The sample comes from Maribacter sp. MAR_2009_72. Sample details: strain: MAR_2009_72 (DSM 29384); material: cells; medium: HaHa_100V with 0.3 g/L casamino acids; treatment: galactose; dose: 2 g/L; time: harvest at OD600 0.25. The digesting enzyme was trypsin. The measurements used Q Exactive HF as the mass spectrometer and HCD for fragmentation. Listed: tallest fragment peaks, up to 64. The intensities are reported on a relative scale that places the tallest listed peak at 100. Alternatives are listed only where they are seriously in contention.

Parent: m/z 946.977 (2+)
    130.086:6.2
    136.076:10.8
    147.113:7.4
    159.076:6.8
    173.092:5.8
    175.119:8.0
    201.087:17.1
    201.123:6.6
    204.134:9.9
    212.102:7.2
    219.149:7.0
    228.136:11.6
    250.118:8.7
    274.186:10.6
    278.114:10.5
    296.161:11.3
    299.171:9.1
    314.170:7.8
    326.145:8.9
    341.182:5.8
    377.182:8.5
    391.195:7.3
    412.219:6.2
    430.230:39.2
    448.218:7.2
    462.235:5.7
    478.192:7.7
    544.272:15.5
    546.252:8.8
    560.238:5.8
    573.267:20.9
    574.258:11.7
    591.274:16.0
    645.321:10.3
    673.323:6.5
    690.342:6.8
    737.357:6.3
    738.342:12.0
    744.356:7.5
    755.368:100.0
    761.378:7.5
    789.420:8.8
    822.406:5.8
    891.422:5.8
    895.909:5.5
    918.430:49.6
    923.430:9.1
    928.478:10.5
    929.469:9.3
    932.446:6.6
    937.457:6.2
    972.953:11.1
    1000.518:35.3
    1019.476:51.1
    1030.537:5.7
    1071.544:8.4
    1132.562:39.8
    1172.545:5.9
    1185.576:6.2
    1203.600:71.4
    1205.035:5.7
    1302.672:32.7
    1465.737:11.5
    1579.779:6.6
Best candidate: EALNYVALTYPNNPEGK
Confidence in the match: confident
Competing matches: none
Modified residues: none | Formula: C85H129N21O28 | Matched intensity: 75% | Bonds covered: 13 of 16 | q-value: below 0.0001 | Precursor neutral mass: 1891.939 Da | Order not shown by the fragments: E1-A2, P11-N12, P14-E15
Fragment annotation:
y(1)-NH3: 130.09
immonium Y: 136.08
y(1): 147.11
a(2): 173.09
b(2): 201.09
y(2): 204.13
internal PN: 212.10
internal LN: 228.14
internal NY-CO: 250.12
internal NY: 278.11
b(3)-H2O: 296.16
internal ALN: 299.17
b(3): 314.17
internal PNN: 326.15
internal NYV: 377.18
internal LNY: 391.20
y(4)-H2O: 412.22
y(4): 430.23
internal NYVA: 448.22
internal ALNY: 462.24
y(5): 544.27
b(5)-H2O: 573.27
b(5): 591.27
b(6)-NH3: 673.32
b(6): 690.34
y(7)-H2O: 737.36
y(7)-NH3: 738.34
b(7)-NH3: 744.36
y(7): 755.37
b(7): 761.38
y(8): 918.43
y(9): 1019.48
y(10): 1132.56
y(11)-H2O: 1185.58
y(11): 1203.60
y(12): 1302.67
y(13): 1465.74
y(14): 1579.78